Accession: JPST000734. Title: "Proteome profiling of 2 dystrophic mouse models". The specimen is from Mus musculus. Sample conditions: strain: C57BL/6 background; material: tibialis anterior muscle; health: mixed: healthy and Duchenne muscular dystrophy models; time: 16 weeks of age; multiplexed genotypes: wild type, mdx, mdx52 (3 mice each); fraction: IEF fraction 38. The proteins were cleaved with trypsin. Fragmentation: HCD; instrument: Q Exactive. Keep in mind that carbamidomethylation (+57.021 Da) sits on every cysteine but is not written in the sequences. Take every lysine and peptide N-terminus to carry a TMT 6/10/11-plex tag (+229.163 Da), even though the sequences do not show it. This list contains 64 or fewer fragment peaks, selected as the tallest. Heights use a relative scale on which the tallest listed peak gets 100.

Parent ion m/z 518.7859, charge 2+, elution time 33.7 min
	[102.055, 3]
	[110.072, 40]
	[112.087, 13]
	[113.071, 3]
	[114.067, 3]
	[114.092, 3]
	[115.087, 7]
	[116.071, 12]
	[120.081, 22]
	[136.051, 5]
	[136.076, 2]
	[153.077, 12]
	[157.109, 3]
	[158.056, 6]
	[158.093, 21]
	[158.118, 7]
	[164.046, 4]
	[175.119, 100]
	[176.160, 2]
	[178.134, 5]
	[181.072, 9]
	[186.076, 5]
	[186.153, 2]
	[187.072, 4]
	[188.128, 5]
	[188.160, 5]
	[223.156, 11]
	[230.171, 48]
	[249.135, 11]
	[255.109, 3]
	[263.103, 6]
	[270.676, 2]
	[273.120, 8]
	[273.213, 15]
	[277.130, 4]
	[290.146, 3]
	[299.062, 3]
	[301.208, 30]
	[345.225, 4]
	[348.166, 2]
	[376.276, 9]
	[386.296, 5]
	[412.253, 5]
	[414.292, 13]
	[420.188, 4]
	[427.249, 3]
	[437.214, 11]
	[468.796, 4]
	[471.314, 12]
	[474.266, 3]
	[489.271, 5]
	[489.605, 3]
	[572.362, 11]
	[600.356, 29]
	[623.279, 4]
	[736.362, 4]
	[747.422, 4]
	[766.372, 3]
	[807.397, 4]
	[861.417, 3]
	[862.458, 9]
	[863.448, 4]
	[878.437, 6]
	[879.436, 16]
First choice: AIGEFDR [secure, 99%]
Formula: C43[13C]4H74N11[15N]O14
Calculated mass: 1035.5552 Da
Precursor error: +2.0 ppm
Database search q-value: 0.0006
Taxon: Mus musculus
Observed mass: 1035.557 Da
Residues the ladder does not order: none
Annotation:
  175.119 y1
  290.146 y2
  437.214 y3
  623.279 y5
  736.362 y6
  301.208 b1
  414.292 b2
  471.314 b3
  600.356 b4
  747.422 b5
  862.458 b6
  157.109 y1-H2O
  158.093 y1-NH3
  273.120 y2-NH3
  420.188 y3-NH3
  273.213 a1
  386.296 a2
  572.362 a4
  187.072 int. GE
  263.103 int. FD
  102.055 imm. E
  112.087 imm. R-NH3
  120.081 imm. F
  230.171 tag ion